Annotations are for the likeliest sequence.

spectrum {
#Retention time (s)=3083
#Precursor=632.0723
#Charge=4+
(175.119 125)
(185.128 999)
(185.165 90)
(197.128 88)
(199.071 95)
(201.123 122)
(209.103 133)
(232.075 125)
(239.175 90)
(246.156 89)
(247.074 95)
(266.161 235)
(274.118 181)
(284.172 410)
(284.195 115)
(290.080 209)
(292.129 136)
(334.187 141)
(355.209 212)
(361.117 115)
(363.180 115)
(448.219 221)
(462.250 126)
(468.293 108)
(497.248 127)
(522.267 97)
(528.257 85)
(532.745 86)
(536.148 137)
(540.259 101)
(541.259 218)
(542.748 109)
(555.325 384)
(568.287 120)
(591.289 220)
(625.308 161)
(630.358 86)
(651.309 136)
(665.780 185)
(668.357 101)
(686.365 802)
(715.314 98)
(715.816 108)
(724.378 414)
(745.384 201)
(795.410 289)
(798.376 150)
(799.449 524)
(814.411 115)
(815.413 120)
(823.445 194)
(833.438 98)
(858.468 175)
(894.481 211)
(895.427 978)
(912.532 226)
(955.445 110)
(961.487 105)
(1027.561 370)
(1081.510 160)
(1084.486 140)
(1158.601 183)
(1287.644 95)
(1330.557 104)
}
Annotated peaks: y2 +HK at 284.172, y3 +A at 355.209, y4 +L at 468.293, y5 +S at 555.325, y6 +M at 686.365, y7 +I at 799.449, y8 +L at 912.532, y9 +D at 1027.561, y10 +M at 1158.601, y11 +E at 1287.644, b2 +AI at 185.128, b3 +V at 284.195, y2-H2O at 266.161, y6-H2O at 668.357, b15-H2O++ at 798.376, internal YAG at 292.129, internal PVH at 334.187, internal AC[Carbamidomethyl]E at 361.117, internal PVHY at 497.248, internal C[Carbamidomethyl]EMD at 536.148, internal PVHYA at 568.287, internal PVHYAG at 625.308
Peptide: AIVPVHYAGVAC[Carbamidomethyl]EMDLIMSLAHK (confidence 0.99)
Modifications: carbamidomethylation on C12; Molecular formula: C112H181N29O31S3; Bonds covered: 12 of 22; Precursor neutral mass: 2524.260 Da; Order not fixed by the main ion series: A1-I2, P4-C12, H22-K23

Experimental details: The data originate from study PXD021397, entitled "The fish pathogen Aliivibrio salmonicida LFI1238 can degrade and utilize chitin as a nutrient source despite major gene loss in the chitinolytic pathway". The sample is from Aliivibrio salmonicida LFI1238. The study tests whether the fish pathogen Aliivibrio salmonicida LFI1238 can degrade and use chitin despite gene decay in its chitinolytic pathway. Proteomics was done on cultures grown on beta-chitin as the sole carbon source, split into supernatant, cell pellet and substrate-bound fractions, to detect the chitinase and lytic polysaccharide monooxygenases. Sample conditions: strain: LFI1238; medium: minimal medium with 1% beta-chitin as sole carbon source; time: mid-exponential phase. The proteins underwent trypsin digestion. MS instrument: Q Exactive | fragmentation: HCD.